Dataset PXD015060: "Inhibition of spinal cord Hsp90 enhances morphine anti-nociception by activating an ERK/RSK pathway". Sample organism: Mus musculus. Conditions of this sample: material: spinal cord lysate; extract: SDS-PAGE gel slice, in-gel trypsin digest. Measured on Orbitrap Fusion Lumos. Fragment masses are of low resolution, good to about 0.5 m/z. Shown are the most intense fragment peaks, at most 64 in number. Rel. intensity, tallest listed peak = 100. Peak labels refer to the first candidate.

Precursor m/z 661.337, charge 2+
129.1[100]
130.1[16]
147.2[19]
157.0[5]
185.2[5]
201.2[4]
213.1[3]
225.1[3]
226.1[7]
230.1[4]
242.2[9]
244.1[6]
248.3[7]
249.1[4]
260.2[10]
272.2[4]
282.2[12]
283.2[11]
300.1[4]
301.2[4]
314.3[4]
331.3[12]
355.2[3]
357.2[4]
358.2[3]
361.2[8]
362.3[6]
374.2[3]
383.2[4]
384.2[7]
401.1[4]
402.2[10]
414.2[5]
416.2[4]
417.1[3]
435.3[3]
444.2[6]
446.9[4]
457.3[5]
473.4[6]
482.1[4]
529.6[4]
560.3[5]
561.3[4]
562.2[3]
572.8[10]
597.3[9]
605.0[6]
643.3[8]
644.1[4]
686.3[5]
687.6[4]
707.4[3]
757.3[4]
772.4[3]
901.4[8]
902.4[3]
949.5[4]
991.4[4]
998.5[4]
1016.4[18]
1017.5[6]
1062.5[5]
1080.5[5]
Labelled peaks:
m/z 129.1: y1-H2O
m/z 147.2: y1
m/z 331.3: y3
m/z 402.2: y4
m/z 260.2: y2
m/z 597.3: b5-H2O
m/z 242.2: b2
m/z 384.2: y4-H2O
m/z 473.4: y5
m/z 1080.5: y10
m/z 357.2: b3
m/z 991.4: b9
m/z 314.3: y3-NH3
m/z 707.4: y7
m/z 225.1: b2-NH3
Possible identities:
1) LKDEEM[Oxidation]SAAAIK: 99%
Modified residues: oxidation on M6; Chemical formula: C55H96N14O21S; Intensity explained: 43%; Cleavages seen: 8 of 11; Taxon: Mus musculus; Measured neutral mass: 1320.659 Da; Residues whose order the peaks leave open: L1-K2, M6-S7